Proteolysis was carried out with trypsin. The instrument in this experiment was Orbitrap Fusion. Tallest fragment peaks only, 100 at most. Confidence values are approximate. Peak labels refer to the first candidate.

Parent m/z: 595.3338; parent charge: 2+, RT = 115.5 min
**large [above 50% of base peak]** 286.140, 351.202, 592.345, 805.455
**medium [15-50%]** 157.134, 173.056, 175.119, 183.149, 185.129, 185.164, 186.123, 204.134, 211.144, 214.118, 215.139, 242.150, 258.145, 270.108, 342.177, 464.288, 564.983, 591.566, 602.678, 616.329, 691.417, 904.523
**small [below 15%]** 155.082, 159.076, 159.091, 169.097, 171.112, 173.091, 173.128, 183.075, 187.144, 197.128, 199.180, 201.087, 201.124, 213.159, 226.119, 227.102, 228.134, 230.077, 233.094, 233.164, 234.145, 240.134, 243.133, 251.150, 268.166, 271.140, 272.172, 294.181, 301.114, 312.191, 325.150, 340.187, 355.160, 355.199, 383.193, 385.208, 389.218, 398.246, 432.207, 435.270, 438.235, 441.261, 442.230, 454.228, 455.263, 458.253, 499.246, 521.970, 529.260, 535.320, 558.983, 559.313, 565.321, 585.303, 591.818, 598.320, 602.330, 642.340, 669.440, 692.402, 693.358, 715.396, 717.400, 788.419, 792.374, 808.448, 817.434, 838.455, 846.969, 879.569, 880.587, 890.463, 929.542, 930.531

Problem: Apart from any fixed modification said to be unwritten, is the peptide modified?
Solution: No.

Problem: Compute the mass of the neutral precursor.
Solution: 1188.653 Da, obtained as 2 × (m/z − 1.00728).

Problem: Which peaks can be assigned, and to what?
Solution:
  204.134 y2
  351.202 y3
  464.288 y4
  535.320 y5
  592.345 y6
  691.417 y7
  805.455 y8
  904.523 y9
  173.056 b2
  286.140 b3
  385.208 b4
  499.246 b5
  598.320 b6
  186.123 y2-H2O
  258.145 a3
  228.134 internal VGA
  242.150 internal GAL
  271.140 internal NVG
  342.177 internal NVGA
  389.218 internal GALF

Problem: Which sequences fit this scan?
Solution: DGLVNVGALFGK (confidence 99%)
Likely also present: SSGSLPIPITIVPGDLSK (3+, m/z 594.34): y2 234.145, b5 432.207, b6 529.260, y6 616.329, y7 715.396